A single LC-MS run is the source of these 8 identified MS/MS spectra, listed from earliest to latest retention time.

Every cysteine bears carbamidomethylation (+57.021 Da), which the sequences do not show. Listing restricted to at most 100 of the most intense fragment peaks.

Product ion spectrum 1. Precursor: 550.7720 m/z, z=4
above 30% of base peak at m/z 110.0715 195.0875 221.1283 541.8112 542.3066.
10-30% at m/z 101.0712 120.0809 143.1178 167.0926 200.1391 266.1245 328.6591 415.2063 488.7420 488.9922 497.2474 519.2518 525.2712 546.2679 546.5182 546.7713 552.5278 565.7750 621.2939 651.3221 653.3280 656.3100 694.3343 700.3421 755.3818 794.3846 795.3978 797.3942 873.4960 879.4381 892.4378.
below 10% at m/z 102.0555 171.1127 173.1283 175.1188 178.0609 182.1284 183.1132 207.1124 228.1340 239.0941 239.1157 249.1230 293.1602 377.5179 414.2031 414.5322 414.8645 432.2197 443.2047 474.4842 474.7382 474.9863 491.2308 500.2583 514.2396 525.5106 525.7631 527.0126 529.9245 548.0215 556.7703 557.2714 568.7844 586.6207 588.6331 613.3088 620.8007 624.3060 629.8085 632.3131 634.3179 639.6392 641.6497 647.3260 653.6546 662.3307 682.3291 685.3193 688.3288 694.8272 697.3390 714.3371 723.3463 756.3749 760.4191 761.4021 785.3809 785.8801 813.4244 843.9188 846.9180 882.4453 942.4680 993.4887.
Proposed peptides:
* TFGHAVSLEQHTHVHSQER | 0.99
Error: +0.9 ppm
Protein: Zinc finger protein Gfi-1b (GFI1B, Q5VTD9)
Protein positions: 200-218
Observed mass: 2199.059 Da
Ion assignments: 221.1283 a2; 110.0715 imm H; 195.0875 internal GH; 519.2518 y4; 656.3100 y5; 794.3846 y13 2+; 700.3421 b7; 266.1245 internal QH; 651.3221 y17 3+; 565.7750 y9 2+; 621.2939 y10-NH3 2+; 488.9922 y17 4+ 13C; 167.0926 internal GH-CO; 879.4381 y15 2+; 497.2474 y8 2+; 488.7420 y17 4+; 328.6591 y5 2+; 101.0712 imm Q; 120.0809 imm F; 546.7713 p-NH3 4+ 13C; 546.5182 p-NH3 4+; 415.2063 a4; 143.1178 internal AV-CO; 892.4378 y7; 546.2679 p-H2O 4+; 755.3818 y6; 514.2396 b5; 632.3131 y16 3+; 942.4680 b9; 249.1230 b2; 102.0555 imm E; 682.3291 b7-H2O; 474.7382 y16 4+ 13C; 843.9188 y14 2+; 525.7631 y18 4+ 13C; 620.8007 y10-H2O 2+; 525.5106 y18 4+; 175.1188 y1; 613.3088 b6; 557.2714 y9-H2O 2+ 13C; 529.9245 y13 3+; 443.2047 b4; 474.9863 y16 4+ 13C2; 785.8801 y13-H2O 2+ 13C; 813.4244 b8; 723.3463 b13 2+; 629.8085 y10 2+; 474.4842 y16 4+; 556.7703 y9-H2O 2+; 239.1157 internal HT; 685.3193 y11-H2O 2+; 993.4887 y8; 377.5179 y9 3+; 432.2197 y3; 171.1127 internal AV; 785.3809 y13-H2O 2+; 714.3371 b13-H2O 2+

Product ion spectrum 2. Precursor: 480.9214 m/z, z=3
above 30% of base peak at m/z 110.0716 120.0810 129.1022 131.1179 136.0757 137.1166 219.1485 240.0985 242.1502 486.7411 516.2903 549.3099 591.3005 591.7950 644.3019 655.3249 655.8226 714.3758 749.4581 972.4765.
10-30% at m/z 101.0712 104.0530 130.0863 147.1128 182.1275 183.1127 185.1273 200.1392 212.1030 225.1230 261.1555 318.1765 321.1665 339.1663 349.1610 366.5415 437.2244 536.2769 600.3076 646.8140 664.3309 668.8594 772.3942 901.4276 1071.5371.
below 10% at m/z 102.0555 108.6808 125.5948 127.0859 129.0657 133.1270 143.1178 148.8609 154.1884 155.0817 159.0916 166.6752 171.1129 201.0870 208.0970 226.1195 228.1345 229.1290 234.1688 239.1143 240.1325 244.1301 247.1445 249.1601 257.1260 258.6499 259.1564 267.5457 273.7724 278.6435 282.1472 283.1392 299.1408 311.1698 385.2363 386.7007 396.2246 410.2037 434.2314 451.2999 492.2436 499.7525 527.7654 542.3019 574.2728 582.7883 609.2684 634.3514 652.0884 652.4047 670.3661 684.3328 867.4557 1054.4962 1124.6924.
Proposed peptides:
* LQQVAEKYYGNK | 0.99
Error: +1.0 ppm
Protein: UDP-N-acetylhexosamine pyrophosphorylase (UAP1, Q16222)
Protein positions: 146-157
Observed mass: 1439.742 Da
Ion assignments: 129.1022 y1-H2O; 655.8226 y11-NH3 2+; 591.7950 y10-NH3 2+; 972.4765 y8; 591.3005 y10-H2O 2+; 655.3249 y11-H2O 2+; 242.1502 b2; 136.0757 imm Y; 644.3019 y5; 486.7411 y8 2+; 318.1765 y3; 772.3942 y6; 536.2769 y9 2+; 225.1230 b2-NH3; 600.3076 y10 2+; 1071.5371 y9; 101.0712 imm Q; 147.1128 y1; 901.4276 y7; 261.1555 y2; 664.3309 y11 2+; 130.0863 y1-NH3; 102.0555 imm E; 244.1301 y2-NH3; 527.7654 y9-NH3 2+; 492.2436 internal AEKY; 386.7007 y6 2+

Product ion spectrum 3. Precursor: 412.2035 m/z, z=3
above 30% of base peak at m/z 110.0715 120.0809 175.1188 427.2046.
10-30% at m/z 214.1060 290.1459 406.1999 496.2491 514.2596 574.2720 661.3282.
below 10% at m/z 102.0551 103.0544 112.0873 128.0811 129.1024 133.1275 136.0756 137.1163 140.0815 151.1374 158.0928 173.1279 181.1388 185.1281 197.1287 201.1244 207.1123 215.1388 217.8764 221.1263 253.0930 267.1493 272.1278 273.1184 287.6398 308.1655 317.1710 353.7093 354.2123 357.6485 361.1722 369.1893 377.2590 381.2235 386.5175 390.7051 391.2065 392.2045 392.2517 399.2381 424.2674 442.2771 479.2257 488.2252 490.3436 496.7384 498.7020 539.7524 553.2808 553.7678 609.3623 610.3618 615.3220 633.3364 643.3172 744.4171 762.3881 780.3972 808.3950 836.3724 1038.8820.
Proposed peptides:
* ELRDFFHDR | 0.99
Error: -0.3 ppm
Protein: Ubiquitin carboxyl-terminal hydrolase 19 (USP19, O94966)
Protein positions: 520-528
Observed mass: 1233.589 Da
Ion assignments: 120.0809 imm F; 427.2046 y3; 110.0715 imm H; 175.1188 y1; 406.1999 p-H2O 3+; 214.1060 y3 2+; 290.1459 y2; 661.3282 b5; 514.2596 b4; 496.2491 b4-H2O; 574.2720 y4; 633.3364 a5; 808.3950 b6; 643.3172 b5-H2O; 488.2252 y7-NH3 2+; 553.2808 y8 2+; 361.1722 y5 2+; 496.7384 y7 2+; 369.1893 y8 3+; 102.0551 a1; 215.1388 a2; 287.6398 y4 2+; 112.0873 imm R-NH3; 253.0930 internal HD; 381.2235 b3-H2O; 273.1184 y2-NH3; 836.3724 y6; 158.0928 y1-NH3; 399.2381 b3

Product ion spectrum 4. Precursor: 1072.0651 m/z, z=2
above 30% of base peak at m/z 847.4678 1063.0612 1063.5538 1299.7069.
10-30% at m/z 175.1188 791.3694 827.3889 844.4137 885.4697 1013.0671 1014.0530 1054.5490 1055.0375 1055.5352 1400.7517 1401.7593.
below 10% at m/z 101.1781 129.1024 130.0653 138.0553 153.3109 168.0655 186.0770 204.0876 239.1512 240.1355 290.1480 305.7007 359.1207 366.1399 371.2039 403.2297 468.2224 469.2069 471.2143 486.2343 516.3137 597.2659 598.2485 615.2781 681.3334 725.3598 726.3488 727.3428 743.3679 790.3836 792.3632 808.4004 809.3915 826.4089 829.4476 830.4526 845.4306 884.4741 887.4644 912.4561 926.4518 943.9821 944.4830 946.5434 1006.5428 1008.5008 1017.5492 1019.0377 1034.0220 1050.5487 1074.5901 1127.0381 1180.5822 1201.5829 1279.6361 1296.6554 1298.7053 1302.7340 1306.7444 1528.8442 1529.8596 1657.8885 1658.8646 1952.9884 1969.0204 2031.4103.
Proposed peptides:
* QKNDEKTPQGAVPAYLLDR | 0.99
Error: +4.1 ppm
Protein: Ribosome biogenesis protein NSA2 homolog (NSA2, O95478)
Protein positions: 75-93
Observed mass: 2142.116 Da
Ion assignments: 1063.5538 p-NH3 2+; 1299.7069 y12; 1063.0612 p-H2O 2+; 847.4678 y7; 175.1188 y1; 1401.7593 y13 13C; 1400.7517 y13; 827.3889 b7-NH3; 844.4137 b7; 1279.6361 b12-NH3; 726.3488 b6-NH3; 826.4089 b7-H2O; 1296.6554 b12; 946.5434 y8; 1074.5901 y10; 743.3679 b6; 469.2069 b4-NH3; 1529.8596 y14 13C; 239.1512 b2-H2O; 598.2485 b5-NH3; 615.2781 b5; 1528.8442 y14; 486.2343 b4; 725.3598 b6-H2O; 597.2659 b5-H2O; 240.1355 b2-NH3; 1657.8885 y15; 468.2224 b4-H2O; 371.2039 b3; 516.3137 y4; 290.1480 y2; 829.4476 y15 2+; 403.2297 y3; 943.9821 y17 2+; 359.1207 internal NDE

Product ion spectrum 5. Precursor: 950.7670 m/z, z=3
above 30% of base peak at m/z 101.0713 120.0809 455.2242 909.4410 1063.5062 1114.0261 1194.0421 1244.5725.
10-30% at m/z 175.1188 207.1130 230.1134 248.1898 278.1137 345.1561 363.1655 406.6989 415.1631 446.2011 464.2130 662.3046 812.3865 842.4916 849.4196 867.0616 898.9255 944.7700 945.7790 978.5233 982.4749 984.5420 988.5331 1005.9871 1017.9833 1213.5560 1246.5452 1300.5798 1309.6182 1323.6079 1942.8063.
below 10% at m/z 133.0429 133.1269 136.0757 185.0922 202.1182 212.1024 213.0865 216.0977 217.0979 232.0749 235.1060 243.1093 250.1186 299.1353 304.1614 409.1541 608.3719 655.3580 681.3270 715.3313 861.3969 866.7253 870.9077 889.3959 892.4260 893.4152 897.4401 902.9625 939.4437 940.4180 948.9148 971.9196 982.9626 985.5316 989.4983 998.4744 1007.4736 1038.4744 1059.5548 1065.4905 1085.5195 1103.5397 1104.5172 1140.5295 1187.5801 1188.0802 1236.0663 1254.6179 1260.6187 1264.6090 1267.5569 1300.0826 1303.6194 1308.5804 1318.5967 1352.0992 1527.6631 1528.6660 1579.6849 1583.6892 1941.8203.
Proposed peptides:
* FSQTCTDLTGRPYPGMEPPGPQEER | 0.99
Error: +1.5 ppm
Protein: Regulator of telomere elongation helicase 1 (RTEL1, Q9NZ71)
Protein positions: 1128-1152
Observed mass: 2849.279 Da
Ion assignments: 909.4410 y8; 455.2242 y8 2+; 1244.5725 y22 2+; 1194.0421 y21 2+; 120.0809 imm F; 101.0713 imm Q; 1114.0261 y20 2+; 1063.5062 y19 2+; 898.9255 y16 2+; 345.1561 b3-H2O; 1005.9871 y18 2+; 812.3865 y7; 464.2130 b4; 207.1130 a2; 662.3046 y12 2+; 1323.6079 y12; 406.6989 y7 2+; 1300.5798 y23-NH3 2+ 13C; 175.1188 y1; 230.1134 internal QT; 415.1631 internal PGME; 944.7700 p-H2O 3+; 363.1655 b3; 446.2011 b4-H2O; 715.3313 y6; 216.0977 internal SQ; 304.1614 y2; 235.1060 b2; 212.1024 internal QT-H2O; 1038.4744 y9; 1528.6660 b13 13C; 1300.0826 y23-NH3 2+; 892.4260 y8-NH3; 1267.5569 b11; 1308.5804 y23 2+; 1527.6631 b13; 1941.8203 b17; 1583.6892 y14; 1352.0992 y24 2+; 217.0979 b2-H2O; 1236.0663 y22-NH3 2+; 136.0757 imm Y; 861.3969 y15-H2O 2+; 202.1182 internal QT-CO; 133.0429 imm C(cam)

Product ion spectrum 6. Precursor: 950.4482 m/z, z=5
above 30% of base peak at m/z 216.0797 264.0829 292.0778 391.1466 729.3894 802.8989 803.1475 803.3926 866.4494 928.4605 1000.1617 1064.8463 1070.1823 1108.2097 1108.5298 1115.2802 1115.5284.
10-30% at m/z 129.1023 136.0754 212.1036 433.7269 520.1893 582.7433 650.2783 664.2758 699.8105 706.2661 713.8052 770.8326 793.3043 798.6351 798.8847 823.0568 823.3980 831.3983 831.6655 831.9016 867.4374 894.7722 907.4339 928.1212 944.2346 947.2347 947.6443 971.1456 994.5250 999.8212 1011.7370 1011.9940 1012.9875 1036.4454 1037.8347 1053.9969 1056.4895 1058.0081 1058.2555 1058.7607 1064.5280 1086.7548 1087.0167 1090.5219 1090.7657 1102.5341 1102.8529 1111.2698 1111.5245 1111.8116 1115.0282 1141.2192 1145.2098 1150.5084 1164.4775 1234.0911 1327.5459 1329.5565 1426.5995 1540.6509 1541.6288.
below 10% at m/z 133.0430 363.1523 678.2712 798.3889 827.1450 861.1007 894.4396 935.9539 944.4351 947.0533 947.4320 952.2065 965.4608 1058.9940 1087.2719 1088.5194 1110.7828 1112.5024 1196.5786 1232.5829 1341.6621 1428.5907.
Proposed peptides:
* CMVEWSKDQYVNPNSQTTLGQEKPSEQEMSEIKHPETINR | 0.90
Error: +2.0 ppm
Protein: Brefeldin A-inhibited guanine nucleotide-exchange protein 1 (ARFGEF1, Q9Y6D6)
Protein positions: 622-661
Observed mass: 4747.205 Da
Ion assignments: 1070.1823 y28 3+; 292.0778 b2; 391.1466 b3; 729.3894 y6; 1108.2097 y29 3+; 1000.1617 y26 3+ 13C; 264.0829 a2; 866.4494 y7; 928.4605 y24 3+ 13C; 823.3980 y21 3+ 13C; 1012.9875 y17 2+; 136.0754 imm Y; 520.1893 b4; 1327.5459 b10; 1540.6509 b12; 1164.4775 b9; 664.2758 b10 2+; 582.7433 b9 2+; 999.8212 y26 3+; 1426.5995 b11; 1037.8347 y27 3+; 706.2661 b5; 713.8052 b11 2+; 433.7269 y7 2+; 1141.2192 y30 3+; 894.7722 y23 3+ 13C; 994.5250 y8; 928.1212 y24 3+; 770.8326 b12 2+; 1234.0911 y21 2+; 823.0568 y21 3+; 793.3043 b6; 133.0430 a1; 894.4396 y23 3+; 678.2712 a5; 947.0533 p-NH3 5+; 1196.5786 y20-H2O 2+; 363.1523 a3

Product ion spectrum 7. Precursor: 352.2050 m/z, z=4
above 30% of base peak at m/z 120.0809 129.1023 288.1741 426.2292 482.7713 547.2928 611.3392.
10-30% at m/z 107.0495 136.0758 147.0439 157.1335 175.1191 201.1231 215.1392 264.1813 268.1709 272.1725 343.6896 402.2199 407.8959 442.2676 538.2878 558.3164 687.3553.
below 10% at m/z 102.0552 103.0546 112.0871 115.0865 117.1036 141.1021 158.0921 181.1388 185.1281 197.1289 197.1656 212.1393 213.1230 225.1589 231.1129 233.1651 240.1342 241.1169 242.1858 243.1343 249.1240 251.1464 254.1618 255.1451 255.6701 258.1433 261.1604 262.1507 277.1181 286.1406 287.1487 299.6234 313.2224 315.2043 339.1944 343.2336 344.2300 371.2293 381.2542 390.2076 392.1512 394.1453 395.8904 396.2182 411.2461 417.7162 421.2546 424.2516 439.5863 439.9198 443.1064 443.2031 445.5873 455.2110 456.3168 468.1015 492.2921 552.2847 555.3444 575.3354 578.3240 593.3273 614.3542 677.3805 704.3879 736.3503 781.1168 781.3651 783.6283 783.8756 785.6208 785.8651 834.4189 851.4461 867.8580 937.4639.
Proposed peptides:
* ALKELFEFRPR | 0.99
Error: +2.2 ppm
Protein: Insulin receptor substrate 2 (IRS2, Q9Y4H2)
Protein positions: 293-303
Observed mass: 1404.791 Da
Ion assignments: 120.0809 imm F; 547.2928 y8 2+; 426.2292 y6 2+; 288.1741 y4 2+; 482.7713 y7 2+; 611.3392 y9 2+; 538.2878 y8-H2O 2+; 157.1335 a2; 272.1725 y2; 175.1191 y1; 558.3164 y4-NH3; 442.2676 b4; 215.1392 internal EL-CO; 343.6896 y5-H2O 2+; 687.3553 y5-NH3; 407.8959 y9 3+; 249.1240 internal FE-CO; 102.0552 imm E; 185.1281 b2; 371.2293 internal LKE; 277.1181 internal FE; 834.4189 y6-NH3; 411.2461 y3-NH3; 243.1343 internal EL; 445.5873 y10 3+; 112.0871 imm R-NH3; 240.1342 internal KE-H2O; 555.3444 b5; 575.3354 y4; 424.2516 b4-H2O; 242.1858 internal LK; 704.3879 y5; 255.1451 y2-NH3; 158.0921 y1-NH3; 213.1230 b4-NH3 2+; 313.2224 b3; 851.4461 y6; 233.1651 internal LF-CO; 417.7162 y6-NH3 2+; 261.1604 internal LF; 254.1618 y2-H2O; 258.1433 internal KE

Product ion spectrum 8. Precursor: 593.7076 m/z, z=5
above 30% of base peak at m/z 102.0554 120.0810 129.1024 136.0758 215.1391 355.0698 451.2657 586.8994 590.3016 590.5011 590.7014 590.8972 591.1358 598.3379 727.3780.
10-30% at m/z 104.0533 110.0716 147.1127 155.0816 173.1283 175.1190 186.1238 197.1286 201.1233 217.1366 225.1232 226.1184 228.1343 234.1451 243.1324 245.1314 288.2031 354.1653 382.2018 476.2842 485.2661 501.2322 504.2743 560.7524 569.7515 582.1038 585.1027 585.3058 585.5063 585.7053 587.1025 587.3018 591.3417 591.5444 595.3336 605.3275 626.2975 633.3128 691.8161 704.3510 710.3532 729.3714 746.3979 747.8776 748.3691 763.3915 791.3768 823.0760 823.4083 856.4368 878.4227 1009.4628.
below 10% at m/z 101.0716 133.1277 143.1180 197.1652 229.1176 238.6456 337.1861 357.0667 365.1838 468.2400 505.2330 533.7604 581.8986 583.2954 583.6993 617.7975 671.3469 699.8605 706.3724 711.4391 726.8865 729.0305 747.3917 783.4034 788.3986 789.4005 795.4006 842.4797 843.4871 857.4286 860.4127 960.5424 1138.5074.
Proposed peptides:
* (+43.01)-KLNVTEQEKIDKLMIEMDGTENKSK | 0.98
Error: +2.4 ppm
Protein: Alpha-enolase (ENO1, P06733)
Protein positions: 81-105
Observed mass: 2963.502 Da
Ion assignments: 129.1024 y1-H2O; 590.5011 p-NH3 5+ 13C; 590.7014 p-NH3 5+ 13C2; 590.8972 p-NH3 5+ 13C3; 590.3016 p-NH3 5+; 102.0554 imm E; 382.2018 y7 2+; 605.3275 y5; 476.2842 y4; 823.4083 y21 3+ 13C; 763.3915 y7; 626.2975 y11 2+; 878.4227 y8; 104.0533 imm M; 691.8161 y12 2+; 748.3691 y13 2+; 823.0760 y21 3+; 569.7515 y10 2+; 1009.4628 y9; 147.1127 y1; 234.1451 y2; 560.7524 y10-H2O 2+; 789.4005 y20 3+; 505.2330 y9 2+; 101.0716 imm Q; 726.8865 b12-NH3 2+; 706.3724 y6; 1138.5074 y10; 238.6456 y4 2+; 860.4127 y8-H2O; 671.3469 b11 2+

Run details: Source species: Homo sapiens. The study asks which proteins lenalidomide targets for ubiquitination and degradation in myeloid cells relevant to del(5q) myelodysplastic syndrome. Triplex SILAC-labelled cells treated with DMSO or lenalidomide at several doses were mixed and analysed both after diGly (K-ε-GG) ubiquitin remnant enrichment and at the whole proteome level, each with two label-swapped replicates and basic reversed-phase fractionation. The sample: extract: whole proteome; method: triplex SILAC (light/medium/heavy), basic reversed-phase fractionation, Q Exactive; silac mix: light DMSO, medium lenalidomide 1 uM, heavy lenalidomide 10 uM; fraction: 02. The protease used was trypsin. Fragmentation mode: HCD.